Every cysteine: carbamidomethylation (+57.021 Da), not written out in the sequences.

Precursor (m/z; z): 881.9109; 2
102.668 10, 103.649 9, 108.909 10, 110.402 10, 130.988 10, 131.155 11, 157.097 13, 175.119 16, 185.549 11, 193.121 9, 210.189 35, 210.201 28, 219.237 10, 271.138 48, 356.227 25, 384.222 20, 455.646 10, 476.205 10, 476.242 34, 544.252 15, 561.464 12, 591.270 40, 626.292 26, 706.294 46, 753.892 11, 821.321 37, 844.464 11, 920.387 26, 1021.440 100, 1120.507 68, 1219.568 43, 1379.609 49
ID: VGNLCVVTVDN(+0.98)DTAER
Match probability: 99%
Formula: C71H119N21O29S
Precursor mass error: -7.4 ppm
Cleavages seen: 12 of 15
Residues whose order the peaks leave open: V1-G2, T13-E15
Assignments:
- 157.10: b2
- 175.12: y1
- 271.14: b3
- 356.23: a4
- 384.22: b4
- 476.24: y4
- 544.25: b5
- 591.27: y5
- 626.29: b6-NH3
- 706.29: y6
- 821.32: y7
- 920.39: y8
- 1021.44: y9
- 1120.51: y10
- 1219.57: y11
- 1379.61: y12

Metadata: Sample from Actinia fragacea. enzyme=trypsin. Precursors were fragmented using HCD; instrument: Q Exactive HF.